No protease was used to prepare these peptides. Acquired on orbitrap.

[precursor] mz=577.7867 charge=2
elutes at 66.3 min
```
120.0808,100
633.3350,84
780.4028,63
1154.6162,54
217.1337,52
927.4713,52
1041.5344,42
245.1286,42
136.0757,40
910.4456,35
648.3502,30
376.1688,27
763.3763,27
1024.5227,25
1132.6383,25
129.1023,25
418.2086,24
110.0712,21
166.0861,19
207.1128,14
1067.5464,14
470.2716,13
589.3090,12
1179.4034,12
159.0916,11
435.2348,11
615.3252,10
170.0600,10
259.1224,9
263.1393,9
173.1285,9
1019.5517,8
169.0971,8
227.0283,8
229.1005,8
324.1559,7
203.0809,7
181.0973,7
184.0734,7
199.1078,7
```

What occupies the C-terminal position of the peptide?
Leucine or isoleucine, symbol L/I.

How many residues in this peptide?
Residue count: 9.

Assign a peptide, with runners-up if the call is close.
FPFDTRQML
Confidence: very strong, 98%

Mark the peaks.
120.0808 (immonium F), 217.1337 (a2), 245.1286 (b2), 263.1393 (y2), 648.3502 (y5), 763.3763 (y6), 910.4456 (y7)

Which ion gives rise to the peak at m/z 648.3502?
At m/z 648.3502: y5, corresponding to the last 5 residues (TRQML), charge 1+.

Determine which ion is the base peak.
Peak m/z 120.0808 -> immonium F: the immonium ion of phenylalanine.